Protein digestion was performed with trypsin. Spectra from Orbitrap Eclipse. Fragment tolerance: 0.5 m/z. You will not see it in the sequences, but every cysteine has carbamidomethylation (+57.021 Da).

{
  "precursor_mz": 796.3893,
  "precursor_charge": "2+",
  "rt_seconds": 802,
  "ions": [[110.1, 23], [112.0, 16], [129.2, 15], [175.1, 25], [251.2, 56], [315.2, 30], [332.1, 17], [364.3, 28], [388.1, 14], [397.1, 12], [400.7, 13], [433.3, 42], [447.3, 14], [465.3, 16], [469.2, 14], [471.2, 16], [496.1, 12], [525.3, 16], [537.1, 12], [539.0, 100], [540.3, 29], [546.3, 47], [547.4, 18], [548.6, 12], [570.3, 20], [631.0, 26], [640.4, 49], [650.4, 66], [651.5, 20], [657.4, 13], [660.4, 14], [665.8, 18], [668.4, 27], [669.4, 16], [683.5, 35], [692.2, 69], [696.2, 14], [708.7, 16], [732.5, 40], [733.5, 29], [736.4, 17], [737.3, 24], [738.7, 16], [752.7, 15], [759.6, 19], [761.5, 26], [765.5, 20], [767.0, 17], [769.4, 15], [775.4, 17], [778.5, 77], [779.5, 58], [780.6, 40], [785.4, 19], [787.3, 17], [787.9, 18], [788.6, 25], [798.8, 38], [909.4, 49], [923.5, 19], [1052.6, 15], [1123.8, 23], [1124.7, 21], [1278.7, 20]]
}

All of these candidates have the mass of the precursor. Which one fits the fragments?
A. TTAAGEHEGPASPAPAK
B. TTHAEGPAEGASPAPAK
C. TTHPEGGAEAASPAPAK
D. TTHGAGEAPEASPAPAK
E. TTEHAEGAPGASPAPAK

It is E, TTEHAEGAPGASPAPAK. Matched b and y ions per candidate: 4 for A, 6 for B, 2 for C, 5 for D and 12 for E.

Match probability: 99%
Labelled peaks: 110.1 = H immonium, 129.2 = y1-H2O, 175.1 = a2, 315.2 = y3, 332.1 = b3, 465.3 = y5-H2O, 469.2 = b4, 540.3 = b5, 570.3 = y6, 631.0 = y14^2+, 787.3 = parent-H2O^2+, 923.5 = y11, 1052.6 = y12, 1123.8 = y13